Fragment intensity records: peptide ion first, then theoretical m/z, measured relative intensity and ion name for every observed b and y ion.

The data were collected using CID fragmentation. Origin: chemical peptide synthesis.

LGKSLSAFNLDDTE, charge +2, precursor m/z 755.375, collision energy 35
249.108 20 y2
299.208 5 b3
329.200 1 b7^2
364.135 6 y3
386.240 8 b4
479.162 17 y4
499.324 46 b5
516.298 7 b10^2
573.811 27 b11^2
586.356 39 b6
592.246 28 y5
631.325 35 b12^2
657.393 62 b7
670.322 7 y12^2
681.849 77 b13^2
698.833 12 y13^2
706.289 72 y6
804.461 100 b8
853.357 52 y7
918.504 48 b9
924.395 28 y8
1011.427 44 y9
1031.588 76 b10
1124.511 8 y10
1146.615 51 b11
1211.543 12 y11
1261.642 58 b12
1339.638 2 y12
1362.690 10 b13
1396.659 2 y13

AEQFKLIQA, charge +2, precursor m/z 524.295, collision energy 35
201.087 18 b2
218.114 23 y2
329.146 9 b3
331.198 5 y3
359.200 1 b6^2
360.226 1 y6^2
415.742 16 b7^2
424.255 38 y7^2
444.282 7 y4
476.214 10 b4
479.771 100 b8^2
488.777 4 y8^2
572.377 7 y5
604.309 9 b5
717.393 9 b6
719.445 17 y6
830.477 82 b7
847.504 16 y7
958.536 2 b8
976.546 1 y8

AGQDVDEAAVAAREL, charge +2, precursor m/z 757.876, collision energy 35
257.124 1 b3
261.145 1 y2
365.216 1 y7^2
372.151 5 b4
400.735 2 y8^2
417.246 24 y3
465.256 1 y9^2
471.220 9 b5
488.283 41 y4
559.320 100 y5
572.304 1 y11^2
586.247 7 b6
627.807 11 b13^2
629.817 1 y12^2
658.388 37 y6
692.329 44 b14^2
693.847 6 y13^2
715.289 7 b7
722.357 1 y14^2
729.425 28 y7
786.326 12 b8
800.462 20 y8
857.364 25 b9
929.505 15 y9
956.432 56 b10
1027.469 27 b11
1044.532 43 y10
1098.506 18 b12
1143.600 8 y11
1254.607 14 b13
1258.627 7 y12
1383.650 1 b14
1386.686 1 y13
1443.707 1 y14

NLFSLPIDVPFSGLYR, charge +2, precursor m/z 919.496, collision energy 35
338.182 1 y2
375.203 5 b3
451.266 1 y3
462.235 2 b4
508.288 1 y4
527.272 1 y9^2
575.319 8 b5
583.814 1 y10^2
595.320 1 y5
632.340 3 y11^2
672.372 1 b6
688.882 1 y12^2
732.398 1 y13^2
742.388 2 y6
785.456 4 b7
805.932 8 y14^2
839.441 41 y7
862.475 1 y15^2
900.483 2 b8
938.509 6 y8
999.551 9 b9
1053.536 7 y9
1096.604 1 b10
1166.620 2 y10
1243.672 1 b11
1263.673 100 y11
1330.704 1 b12
1376.757 4 y12
1387.726 1 b13
1463.789 6 y13
1500.810 1 b14
1610.858 1 y14
1663.873 1 b15

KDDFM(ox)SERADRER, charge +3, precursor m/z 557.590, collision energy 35
175.119 22 y1
180.082 1 b3^2
230.635 12 y3^2
244.129 7 b2
288.148 1 y4^2
304.162 4 y2
323.667 2 y5^2
359.156 15 b3
370.650 1 b6^2
401.718 10 y6^2
460.263 10 y3
466.239 3 y7^2
509.755 6 y8^2
513.221 6 b8^2
548.740 11 b9^2
575.290 1 y4
583.273 4 y9^2
606.253 16 b10^2
646.327 2 y5
653.260 2 b5
656.807 39 y10^2
684.304 9 b11^2
714.320 28 y11^2
740.292 73 b6
748.825 100 b12^2
771.834 50 y12^2
802.428 1 y6
869.335 3 b7
931.470 1 y7
1018.502 1 y8
1025.436 1 b8
1096.473 1 b9
1211.500 4 b10

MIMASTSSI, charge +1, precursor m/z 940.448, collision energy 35
306.166 4 y3
376.172 16 b3
407.214 9 y4
447.209 48 b4
494.246 37 y5
534.241 100 b5
565.283 48 y6
635.289 66 b6
696.323 92 y7
722.321 86 b7
809.353 90 b8
809.407 90 y8

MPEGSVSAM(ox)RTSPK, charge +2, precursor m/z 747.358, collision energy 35
229.101 2 b2
244.166 25 y2
331.198 8 y3
358.143 15 b3
415.165 6 b4
432.245 8 y4
447.229 1 y8^2
496.763 4 y9^2
502.197 6 b5
531.739 2 b10^2
540.279 5 y10^2
568.790 35 y11^2
582.263 4 b11^2
588.346 15 y5
601.265 42 b6
625.779 14 b12^2
633.311 31 y12^2
674.305 14 b13^2
681.838 100 y13^2
688.297 11 b7
735.382 13 y6
759.334 3 b8
806.419 19 y7
893.451 77 y8
906.370 4 b9
992.519 32 y9
1062.471 11 b10
1079.551 7 y10
1136.573 25 y11
1163.518 10 b11
1250.550 51 b12
1265.615 14 y12
1347.603 2 b13
1362.668 3 y13

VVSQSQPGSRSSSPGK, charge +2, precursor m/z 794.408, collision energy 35
286.176 1 b3
301.187 18 y3
388.219 5 y4
414.235 6 b4
475.251 1 y5
480.249 1 y10^2
501.267 2 b5
513.770 1 b10^2
544.278 1 y11^2
562.283 3 y6
587.794 1 y12^2
629.325 5 b6
651.823 3 y13^2
695.339 47 y14^2
718.384 6 y7
721.355 2 b15^2
726.378 1 b7
744.874 9 y15^2
783.400 1 b8
805.416 2 y8
862.438 5 y9
870.432 1 b9
959.490 100 y10
1026.533 4 b10
1087.549 7 y11
1113.565 3 b11
1174.581 16 y12
1200.597 9 b12
1287.629 38 b13
1302.640 1 y13
1389.672 7 y14
1441.703 2 b15

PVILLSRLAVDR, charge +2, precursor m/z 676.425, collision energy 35
197.128 4 b2
290.146 2 y2
310.213 14 b3
365.222 1 y6^2
389.214 3 y3
390.261 1 b7^2
408.738 1 y7^2
423.297 10 b4
446.803 1 b8^2
460.251 7 y4
465.280 2 y8^2
482.321 1 b9^2
521.822 2 y9^2
536.381 4 b5
573.336 12 y5
578.364 6 y10^2
589.369 1 b11^2
623.413 3 b6
627.898 2 y11^2
729.437 1 y6
779.514 9 b7
816.469 1 y7
892.598 4 b8
929.553 1 y8
963.635 8 b9
1042.637 1 y9
1062.703 10 b10
1155.721 1 y10
1177.730 100 b11

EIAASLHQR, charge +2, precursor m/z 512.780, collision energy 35
175.119 6 y1
243.134 12 b2
277.164 1 y4^2
303.178 32 y2
314.171 10 b3
320.680 13 y5^2
356.198 20 y6^2
385.208 5 b4
391.717 100 y7^2
440.236 57 y3
448.259 17 y8^2
472.240 4 b5
553.320 32 y4
585.324 4 b6
640.353 84 y5
711.390 47 y6
722.383 16 b7
782.427 81 y7
850.442 7 b8
895.511 1 y8

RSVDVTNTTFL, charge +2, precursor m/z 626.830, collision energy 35
244.140 1 b2
279.156 61 b5^2
279.170 61 y2
343.209 2 b3
380.218 10 y3
437.225 4 b8^2
458.236 4 b4
481.266 12 y4
487.749 14 b9^2
557.304 46 b5
561.283 71 b10^2
595.309 14 y5
658.352 15 b6
696.356 27 y6
772.395 19 b7
795.425 2 y7
873.442 25 b8
910.452 2 y8
974.490 100 b9
1009.520 1 y9
1096.552 1 y10
1121.559 12 b10

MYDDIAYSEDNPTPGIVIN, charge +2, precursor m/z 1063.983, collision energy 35
345.213 5 y3
410.138 2 b3
458.297 1 y4
515.319 1 y5
525.165 4 b4
612.372 56 y6
638.249 17 b5
709.286 21 b6
713.419 5 y7
810.472 42 y8
872.349 72 b7
924.515 20 y9
959.382 19 b8
1039.542 11 y10
1088.424 10 b9
1168.584 23 y11
1203.451 17 b10
1255.616 100 y12
1317.494 32 b11
1414.547 2 b12
1418.680 25 y13
1489.717 21 y14
1515.594 50 b13
1602.801 1 y15
1612.647 1 b14
1669.669 1 b15
1717.828 1 y16
1782.753 17 b16
1832.855 1 y17
1881.821 13 b17
1994.905 1 b18
1995.918 1 y18

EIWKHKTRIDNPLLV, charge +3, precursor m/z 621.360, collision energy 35
231.170 6 y2
243.134 1 b2
279.158 1 b4^2
344.254 1 y3
411.735 1 b6^2
429.213 1 b3
441.307 1 y4
462.259 1 b7^2
470.285 1 y8^2
520.809 1 y9^2
540.309 1 b8^2
555.350 2 y5
557.308 1 b4
653.385 1 y11^2
654.365 5 b10^2
670.377 1 y6
694.367 1 b5
711.386 8 b11^2
717.433 1 y12^2
759.912 1 b12^2
783.461 1 y7
810.473 1 y13^2
816.454 100 b13^2
822.462 1 b6
872.996 55 b14^2
923.510 1 b7
939.562 1 y8
1040.610 1 y9
1079.611 1 b8
1168.705 1 y10
1192.695 1 b9
1307.722 1 b10